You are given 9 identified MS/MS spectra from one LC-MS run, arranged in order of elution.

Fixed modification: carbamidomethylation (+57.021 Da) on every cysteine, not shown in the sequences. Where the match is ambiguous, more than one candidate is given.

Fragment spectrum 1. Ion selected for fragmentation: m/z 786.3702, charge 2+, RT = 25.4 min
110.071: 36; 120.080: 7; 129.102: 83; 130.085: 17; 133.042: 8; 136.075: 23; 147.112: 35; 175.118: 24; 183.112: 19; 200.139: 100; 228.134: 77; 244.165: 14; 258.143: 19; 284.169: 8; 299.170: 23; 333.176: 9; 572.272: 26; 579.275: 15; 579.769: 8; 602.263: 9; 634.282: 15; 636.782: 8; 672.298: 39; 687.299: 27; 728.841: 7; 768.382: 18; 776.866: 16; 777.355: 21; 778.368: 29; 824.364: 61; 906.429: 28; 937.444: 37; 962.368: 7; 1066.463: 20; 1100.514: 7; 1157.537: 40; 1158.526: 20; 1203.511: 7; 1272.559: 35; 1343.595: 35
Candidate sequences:
  NLADGYIHDSNSHK as its M+1 isotope | 99%
Intensity explained: 76%
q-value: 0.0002
Source protein: Ebony (100679908, A0A7M7GEG5)
Protein positions: 383-396
Protein's organism: Nasonia vitripennis
Fragment annotation:
147.112 y1
284.169 y2
572.272 y5
687.299 y6
824.364 y7
937.444 y8
1100.514 y9
1157.537 y10
579.275 y10 2+
1272.559 y11
636.782 y11 2+
1343.595 y12
672.298 y12 2+
728.841 y13 2+
228.134 b2
299.170 b3
634.282 b6
129.102 y1-H2O
130.085 y1-NH3
200.139 a2
776.866 precursor-H2O 2+
777.355 precursor-NH3 2+
110.071 imm H
136.075 imm Y

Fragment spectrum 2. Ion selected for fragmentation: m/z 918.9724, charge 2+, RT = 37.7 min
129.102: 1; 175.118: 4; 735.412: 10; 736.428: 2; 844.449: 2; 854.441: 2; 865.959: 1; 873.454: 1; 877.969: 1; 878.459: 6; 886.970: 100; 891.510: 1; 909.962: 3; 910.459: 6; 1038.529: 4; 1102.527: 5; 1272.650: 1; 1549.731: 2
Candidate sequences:
  RIISM(ox)QQGGDLGQVYR | 90%
Intensity explained: 89%
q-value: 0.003
Fragment annotation:
175.118 y1
735.412 y6
873.454 b7
1102.527 b10
1549.731 y14-H2O
1038.529 b10-CH4SO
886.970 precursor-CH4SO 2+
909.962 precursor-H2O 2+
910.459 precursor-NH3 2+

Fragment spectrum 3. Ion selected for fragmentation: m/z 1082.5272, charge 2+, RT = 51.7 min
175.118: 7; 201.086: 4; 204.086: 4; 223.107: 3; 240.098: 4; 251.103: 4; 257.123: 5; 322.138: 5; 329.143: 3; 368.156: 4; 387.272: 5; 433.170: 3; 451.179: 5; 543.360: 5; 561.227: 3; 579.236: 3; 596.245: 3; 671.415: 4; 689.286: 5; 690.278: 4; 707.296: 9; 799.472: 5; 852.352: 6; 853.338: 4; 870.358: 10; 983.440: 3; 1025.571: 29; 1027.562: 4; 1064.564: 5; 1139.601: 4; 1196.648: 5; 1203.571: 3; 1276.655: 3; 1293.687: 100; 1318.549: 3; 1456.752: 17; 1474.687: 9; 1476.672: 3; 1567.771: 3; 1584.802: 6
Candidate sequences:
  SYAEQQYPGNPEQQGVLVR as its M+1 isotope | 99%
Intensity explained: 86%
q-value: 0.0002
Source protein: Golgi resident protein GCP60 (100121026, A0A7M7G640)
Protein positions: 209-227
Protein's organism: Nasonia vitripennis
Fragment annotation:
175.118 y1
387.272 y3
543.360 y5
671.415 y6
799.472 y7
1025.571 y9
1139.601 y10
1196.648 y11
1293.687 y12
1456.752 y13
1584.802 y14
251.103 b2
322.138 b3
451.179 b4
579.236 b5
707.296 b6
870.358 b7
1276.655 y12-NH3
1567.771 y14-NH3
433.170 b4-H2O
561.227 b5-H2O
689.286 b6-H2O
690.278 b6-NH3
852.352 b7-H2O
853.338 b7-NH3
223.107 a2
201.086 internal AE
257.123 internal QQ
329.143 internal AEQ

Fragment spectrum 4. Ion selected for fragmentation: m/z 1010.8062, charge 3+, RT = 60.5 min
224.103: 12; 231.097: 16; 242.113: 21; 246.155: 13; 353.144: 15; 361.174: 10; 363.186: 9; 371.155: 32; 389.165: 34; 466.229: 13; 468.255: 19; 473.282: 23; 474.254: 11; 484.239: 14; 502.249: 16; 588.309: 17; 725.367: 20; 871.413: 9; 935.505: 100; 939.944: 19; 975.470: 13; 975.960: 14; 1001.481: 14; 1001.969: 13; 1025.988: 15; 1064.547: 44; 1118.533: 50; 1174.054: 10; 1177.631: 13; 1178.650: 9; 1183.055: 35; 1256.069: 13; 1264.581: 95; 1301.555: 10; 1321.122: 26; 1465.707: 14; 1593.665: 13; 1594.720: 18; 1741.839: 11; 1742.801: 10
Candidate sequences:
  GTTEIYEGQTAHFECQIEPLHDANLR as its M+1 isotope | 99%
Intensity explained: 82%
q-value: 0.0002
Fragment annotation:
473.282 y4
588.309 y5
725.367 y6
363.186 y6 2+
935.505 y8
468.255 y8 2+
1064.547 y9
1177.631 y10
1465.707 y12
1741.839 y14
871.413 y14 2+
939.944 y15 2+
975.470 y16 2+
1025.988 y17 2+
1118.533 y19 2+
1183.055 y20 2+
1264.581 y21 2+
1321.122 y22 2+
389.165 b4
502.249 b5
1174.054 y20-H2O 2+
1256.069 y21-NH3 2+
242.113 b3-H2O
371.155 b4-H2O
484.239 b5-H2O
361.174 a4
474.254 a5
231.097 internal TE

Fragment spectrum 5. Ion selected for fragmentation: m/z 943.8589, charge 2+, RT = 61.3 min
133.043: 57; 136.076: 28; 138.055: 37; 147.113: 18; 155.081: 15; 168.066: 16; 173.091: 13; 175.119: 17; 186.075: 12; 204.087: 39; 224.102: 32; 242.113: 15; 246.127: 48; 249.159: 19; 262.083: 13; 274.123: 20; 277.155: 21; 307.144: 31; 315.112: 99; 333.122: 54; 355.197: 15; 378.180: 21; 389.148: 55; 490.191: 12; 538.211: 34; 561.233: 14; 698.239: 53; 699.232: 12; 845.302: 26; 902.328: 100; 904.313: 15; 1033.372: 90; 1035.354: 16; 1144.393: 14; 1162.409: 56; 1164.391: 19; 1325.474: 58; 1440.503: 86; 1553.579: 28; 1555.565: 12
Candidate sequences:
  ATCIDYEMGFCCACK as its M+1 isotope | 99%
Intensity explained: 77%
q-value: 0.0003
Fragment annotation:
147.113 y1
307.144 y2
378.180 y3
538.211 y4
698.239 y5
845.302 y6
902.328 y7
1033.372 y8
1162.409 y9
1325.474 y10
1440.503 y11
1553.579 y12
173.091 b2
333.122 b3
561.233 b5
1144.393 y9-H2O
155.081 b2-H2O
315.112 b3-H2O
246.127 internal CI-CO
262.083 internal TC
274.123 internal CI
389.148 internal CID
133.043 imm C(cam)
136.076 imm Y

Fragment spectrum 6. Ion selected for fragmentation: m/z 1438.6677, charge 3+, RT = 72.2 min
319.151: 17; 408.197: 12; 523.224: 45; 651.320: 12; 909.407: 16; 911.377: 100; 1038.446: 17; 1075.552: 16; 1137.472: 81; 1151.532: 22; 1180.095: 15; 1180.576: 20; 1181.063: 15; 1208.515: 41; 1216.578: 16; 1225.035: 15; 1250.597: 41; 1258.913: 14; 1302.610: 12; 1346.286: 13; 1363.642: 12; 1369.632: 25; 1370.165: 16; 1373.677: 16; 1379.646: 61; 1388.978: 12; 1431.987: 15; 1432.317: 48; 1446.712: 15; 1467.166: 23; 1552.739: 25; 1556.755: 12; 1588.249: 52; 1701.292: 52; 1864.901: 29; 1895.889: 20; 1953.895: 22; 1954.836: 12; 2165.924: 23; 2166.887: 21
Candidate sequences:
  HAQADKEEELVEPVAAFGPKPDEEKETEAPEPFEFNEE as its M+2 isotope | 90%
Intensity explained: 71%
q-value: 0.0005
Source protein: 26S proteasome non-ATPase regulatory subunit 1 (100114985, A0A7M7LUF2)
Protein positions: 971-1008
Protein's organism: Nasonia vitripennis
Fragment annotation:
911.377 y7
1137.472 y9
1208.515 y10
2165.924 y18
1467.166 y26 2+
408.197 b4
523.224 b5
651.320 b6
909.407 b8
1038.446 b9
1151.532 b10
1250.597 b11
1379.646 b12
1864.901 b17
1180.095 b22 2+
1552.739 b28 2+
1588.249 b29 2+
1701.292 b31 2+
319.151 b3-H2O
1431.987 precursor-H2O 3+
1432.317 precursor-NH3 3+

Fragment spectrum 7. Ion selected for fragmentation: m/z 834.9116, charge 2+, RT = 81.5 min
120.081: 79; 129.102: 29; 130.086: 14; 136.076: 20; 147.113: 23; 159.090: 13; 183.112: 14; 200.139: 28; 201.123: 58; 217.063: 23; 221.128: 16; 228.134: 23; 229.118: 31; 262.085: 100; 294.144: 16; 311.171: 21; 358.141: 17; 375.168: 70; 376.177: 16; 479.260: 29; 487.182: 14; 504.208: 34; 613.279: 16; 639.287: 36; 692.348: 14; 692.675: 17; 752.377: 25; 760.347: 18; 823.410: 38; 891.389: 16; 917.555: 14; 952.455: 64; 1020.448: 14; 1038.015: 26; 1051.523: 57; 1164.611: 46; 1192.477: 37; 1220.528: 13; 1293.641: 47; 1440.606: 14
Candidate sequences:
  M(ox)NLELVEALCGFQK as its M+1 isotope | 99%
Intensity explained: 73%
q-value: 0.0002
Source protein: Uncharacterized protein (A0A7M7T8T3)
Protein positions: 264-277
Protein's organism: Nasonia vitripennis
Fragment annotation:
147.113 y1
479.260 y4
639.287 y5
752.377 y6
823.410 y7
952.455 y8
1051.523 y9
1164.611 y10
1293.641 y11
262.085 b2
375.168 b3
504.208 b4
129.102 y1-H2O
130.086 y1-NH3
311.171 b3-CH4SO
358.141 b3-NH3
487.182 b4-NH3
200.139 internal NL-CO
201.123 internal VE-CO
228.134 internal NL
229.118 internal VE
120.081 imm F

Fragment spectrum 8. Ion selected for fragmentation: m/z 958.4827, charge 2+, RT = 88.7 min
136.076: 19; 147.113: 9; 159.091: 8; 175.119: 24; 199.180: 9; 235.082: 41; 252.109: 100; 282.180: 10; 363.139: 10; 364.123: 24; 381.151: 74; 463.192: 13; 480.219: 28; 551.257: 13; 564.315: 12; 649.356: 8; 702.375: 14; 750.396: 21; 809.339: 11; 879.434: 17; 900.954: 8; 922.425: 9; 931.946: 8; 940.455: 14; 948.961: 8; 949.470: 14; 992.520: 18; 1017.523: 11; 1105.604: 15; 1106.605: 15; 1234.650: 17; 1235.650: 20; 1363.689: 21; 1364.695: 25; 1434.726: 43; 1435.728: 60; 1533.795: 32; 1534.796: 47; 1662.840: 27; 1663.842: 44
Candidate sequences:
  NHEVAEELLEWFLER as its M+2 isotope | 99%
Intensity explained: 88%
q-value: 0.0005
Source protein: Clathrin heavy chain (100114717, A0A7M7LK07)
Protein positions: 1546-1560
Protein's organism: Nasonia vitripennis
Fragment annotation:
175.119 y1
564.315 y4
750.396 y5
879.434 y6
992.520 y7
1105.604 y8
1234.650 y9
1363.689 y10
1434.726 y11
1533.795 y12
1662.840 y13
252.109 b2
381.151 b3
480.219 b4
551.257 b5
809.339 b7
922.425 b8
235.082 b2-NH3
363.139 b3-H2O
364.123 b3-NH3
463.192 b4-NH3
948.961 precursor-NH3 2+
159.091 imm W
949.470 precursor-NH3 2+ isotope
1106.605 y8 isotope
1235.650 y9 isotope
1364.695 y10 isotope
1435.728 y11 isotope
1534.796 y12 isotope
1663.842 y13 isotope

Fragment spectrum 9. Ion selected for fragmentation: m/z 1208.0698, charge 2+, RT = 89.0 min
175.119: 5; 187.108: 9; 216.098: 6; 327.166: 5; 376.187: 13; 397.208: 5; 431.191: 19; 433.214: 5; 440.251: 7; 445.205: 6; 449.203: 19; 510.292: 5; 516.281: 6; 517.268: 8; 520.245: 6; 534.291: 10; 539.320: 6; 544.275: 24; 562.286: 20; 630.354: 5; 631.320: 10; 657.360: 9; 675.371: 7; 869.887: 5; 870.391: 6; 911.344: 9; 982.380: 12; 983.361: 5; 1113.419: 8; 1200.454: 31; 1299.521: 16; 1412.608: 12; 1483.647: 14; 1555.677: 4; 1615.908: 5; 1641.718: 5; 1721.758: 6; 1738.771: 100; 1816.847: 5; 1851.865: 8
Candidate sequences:
  SVFDLLPSAALVSMACCASGSNR as its M+2 isotope | 99%
Intensity explained: 85%
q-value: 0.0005
Fragment annotation:
175.119 y1
433.214 y4
520.245 y5
911.344 y8
982.380 y9
1113.419 y10
1200.454 y11
1299.521 y12
1412.608 y13
1483.647 y14
1641.718 y16
1738.771 y17
869.887 y17 2+
1851.865 y18
187.108 b2
449.203 b4
562.286 b5
675.371 b6
431.191 b4-H2O
544.275 b5-H2O
657.360 b6-H2O
534.291 a5
216.098 internal ASG
327.166 internal PSAA
376.187 internal FDL
440.251 internal PSAAL
539.320 internal PSAALV
870.391 y17 2+ isotope

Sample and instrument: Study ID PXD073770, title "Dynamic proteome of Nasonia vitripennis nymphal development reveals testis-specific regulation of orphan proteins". Species: Nasonia vitripennis. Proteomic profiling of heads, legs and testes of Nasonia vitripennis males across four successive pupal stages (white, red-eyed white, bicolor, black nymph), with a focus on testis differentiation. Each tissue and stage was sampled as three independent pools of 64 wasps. Peptides were produced with trypsin as the protease. MS/MS acquired on Q Exactive HF.